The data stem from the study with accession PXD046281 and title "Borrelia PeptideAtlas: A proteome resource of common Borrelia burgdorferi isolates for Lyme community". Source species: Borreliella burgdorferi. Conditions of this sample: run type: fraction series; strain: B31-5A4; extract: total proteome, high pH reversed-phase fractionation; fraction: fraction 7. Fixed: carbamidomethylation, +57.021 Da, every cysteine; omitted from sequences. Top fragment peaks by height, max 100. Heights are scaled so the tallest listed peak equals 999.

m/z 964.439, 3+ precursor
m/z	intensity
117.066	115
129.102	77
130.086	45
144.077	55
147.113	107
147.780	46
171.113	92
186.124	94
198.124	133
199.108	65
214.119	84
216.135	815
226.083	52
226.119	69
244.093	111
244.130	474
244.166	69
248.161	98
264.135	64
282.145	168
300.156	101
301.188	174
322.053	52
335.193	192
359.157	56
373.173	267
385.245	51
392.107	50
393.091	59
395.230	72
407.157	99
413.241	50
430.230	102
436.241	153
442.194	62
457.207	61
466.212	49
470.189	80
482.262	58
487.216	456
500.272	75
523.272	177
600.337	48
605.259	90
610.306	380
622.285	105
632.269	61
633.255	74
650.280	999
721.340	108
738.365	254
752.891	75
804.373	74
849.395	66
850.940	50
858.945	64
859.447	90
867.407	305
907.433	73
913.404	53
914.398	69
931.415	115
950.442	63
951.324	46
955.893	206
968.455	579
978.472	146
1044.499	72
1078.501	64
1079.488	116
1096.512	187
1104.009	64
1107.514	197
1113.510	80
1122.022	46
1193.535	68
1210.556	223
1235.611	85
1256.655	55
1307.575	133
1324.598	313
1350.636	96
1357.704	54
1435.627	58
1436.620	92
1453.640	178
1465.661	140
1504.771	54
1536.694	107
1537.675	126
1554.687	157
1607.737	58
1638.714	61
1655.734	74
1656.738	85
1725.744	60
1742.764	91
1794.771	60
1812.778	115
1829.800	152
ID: [+42.0106]-NFVAFVDKCCAADDKEACFAVEGPK picked at isotope +1
Confidence: 65%
Alternative assignments: [+42.0106]-N[+0.9840]FVAFVDKCCAADDKEACFAVEGPK [25%]
The 1 Da shift has two readings: isotope or deamidation.
Fragment assignments for the first candidate:
129.10 y1-H2O
130.09 y1-NH3
147.11 y1
244.17 y2
301.19 y3
430.23 y4
457.21 b4-NH3
600.34 y6
804.37 y15++
907.43 y8
955.89 y17-NH3++
978.47 y9
1107.51 y10
1235.61 y11
1350.64 y12
1465.66 y13
1536.69 y14
1537.68 y14 iso1
1607.74 y15